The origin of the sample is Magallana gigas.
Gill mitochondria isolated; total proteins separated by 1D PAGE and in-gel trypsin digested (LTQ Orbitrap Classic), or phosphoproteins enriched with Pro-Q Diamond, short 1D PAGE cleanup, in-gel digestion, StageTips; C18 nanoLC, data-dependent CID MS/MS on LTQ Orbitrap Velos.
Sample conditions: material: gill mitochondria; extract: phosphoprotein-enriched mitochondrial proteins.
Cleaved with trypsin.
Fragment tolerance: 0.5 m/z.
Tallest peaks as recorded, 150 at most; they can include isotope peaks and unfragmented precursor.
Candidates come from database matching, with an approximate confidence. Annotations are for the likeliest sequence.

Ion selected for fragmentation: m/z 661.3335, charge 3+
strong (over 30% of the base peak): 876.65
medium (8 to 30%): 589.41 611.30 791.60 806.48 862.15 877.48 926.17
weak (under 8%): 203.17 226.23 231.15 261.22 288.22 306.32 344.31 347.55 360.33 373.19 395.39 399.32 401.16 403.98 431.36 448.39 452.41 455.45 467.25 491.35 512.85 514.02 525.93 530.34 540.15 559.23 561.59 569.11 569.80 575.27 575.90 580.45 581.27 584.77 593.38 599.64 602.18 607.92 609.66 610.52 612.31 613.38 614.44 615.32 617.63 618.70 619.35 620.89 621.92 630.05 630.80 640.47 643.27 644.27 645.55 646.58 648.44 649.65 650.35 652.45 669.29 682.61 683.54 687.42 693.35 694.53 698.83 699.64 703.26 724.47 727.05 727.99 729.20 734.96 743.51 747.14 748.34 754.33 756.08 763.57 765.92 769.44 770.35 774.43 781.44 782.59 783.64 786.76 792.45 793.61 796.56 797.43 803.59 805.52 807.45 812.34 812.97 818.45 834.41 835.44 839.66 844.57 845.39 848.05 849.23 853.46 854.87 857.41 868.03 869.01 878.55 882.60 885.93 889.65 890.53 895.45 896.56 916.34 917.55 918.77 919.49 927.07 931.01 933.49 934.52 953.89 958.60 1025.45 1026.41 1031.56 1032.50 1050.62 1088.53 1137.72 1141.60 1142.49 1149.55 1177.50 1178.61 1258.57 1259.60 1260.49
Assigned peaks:
* 611.30 = y5
* 727.05 = y13++
* 848.05 = y15++
* 876.65 = y16++
* 926.17 = y17++
* 231.15 = b2
* 630.05 = b12++
* 203.17 = a2
* 791.60 = y14++ or b15-H2O++
* 612.31 = y5 isotope
Leading candidate: MVGLEDTVLENGIPMHAR (very high)
Calculated monoisotopic mass: 1980.9761 Da; Mass error: +1.3 ppm; Bond coverage: 6 of 17; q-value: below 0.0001; Protein: Kynurenine 3-monooxygenase (KMO, K1Q2T3); Protein's organism: Magallana gigas